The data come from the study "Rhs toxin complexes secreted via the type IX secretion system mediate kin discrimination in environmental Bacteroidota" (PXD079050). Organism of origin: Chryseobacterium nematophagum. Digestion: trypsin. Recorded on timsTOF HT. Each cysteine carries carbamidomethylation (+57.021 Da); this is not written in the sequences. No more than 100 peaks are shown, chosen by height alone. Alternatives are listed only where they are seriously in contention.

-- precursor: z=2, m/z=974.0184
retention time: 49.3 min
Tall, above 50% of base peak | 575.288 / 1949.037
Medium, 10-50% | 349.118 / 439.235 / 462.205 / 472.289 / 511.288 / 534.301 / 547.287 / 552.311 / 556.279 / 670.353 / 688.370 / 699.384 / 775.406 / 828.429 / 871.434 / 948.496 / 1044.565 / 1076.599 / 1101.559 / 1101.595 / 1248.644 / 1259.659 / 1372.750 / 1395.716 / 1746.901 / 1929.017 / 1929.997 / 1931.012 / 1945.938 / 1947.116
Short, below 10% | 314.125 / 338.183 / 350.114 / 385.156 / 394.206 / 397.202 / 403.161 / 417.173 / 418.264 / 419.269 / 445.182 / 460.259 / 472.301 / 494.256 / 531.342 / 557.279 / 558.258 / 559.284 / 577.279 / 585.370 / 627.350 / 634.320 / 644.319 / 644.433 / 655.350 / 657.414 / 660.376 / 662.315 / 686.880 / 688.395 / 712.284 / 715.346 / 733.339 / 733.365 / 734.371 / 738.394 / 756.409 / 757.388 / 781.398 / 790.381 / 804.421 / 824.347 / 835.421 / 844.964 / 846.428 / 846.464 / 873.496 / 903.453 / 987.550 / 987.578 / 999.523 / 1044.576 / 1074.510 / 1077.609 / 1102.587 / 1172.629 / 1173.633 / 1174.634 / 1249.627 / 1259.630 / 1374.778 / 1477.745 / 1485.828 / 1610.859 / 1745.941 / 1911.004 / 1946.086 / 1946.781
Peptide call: SNM[+15.9949]LIISAGGNNDLLSIAK (secure)
Mods: oxidation on M3
Formula: C82H143N23O29S
Calculated monoisotopic mass: 1946.0143 Da
Precursor error: +4.1 ppm
Intensity explained: 43%
Bond coverage: 13 of 18
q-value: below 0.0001
Taxon: Chryseobacterium nematophagum
Neutral mass: 1946.022 Da
Order taken from the database: S1-N2, N12-D13, S16-K19
Ion assignments: 575.288 (b5), 1372.750 (y14), 1259.659 (y13), 1101.595 (y11), 688.370 (b6), 462.205 (b4), 775.406 (b7), 511.288 (b5-CH4SO), 547.287 (a5), 828.429 (b8-H2O), 349.118 (b3), 1044.565 (y10), 670.353 (b6-H2O), 1485.828 (y15), 660.376 (a6), 418.264 (y4), 1172.629 (y12), 1745.941 (y17), 1173.633 (y12 13C), 757.388 (b7-H2O), 644.433 (y6), 558.258 (b5-NH3), 987.550 (y9), 531.342 (y5), 903.453 (b9), 873.496 (y8), 846.428 (b8), 445.182 (b4-NH3), 1074.510 (b11), 686.880 (y14 2+), 1174.634 (y12 13C2)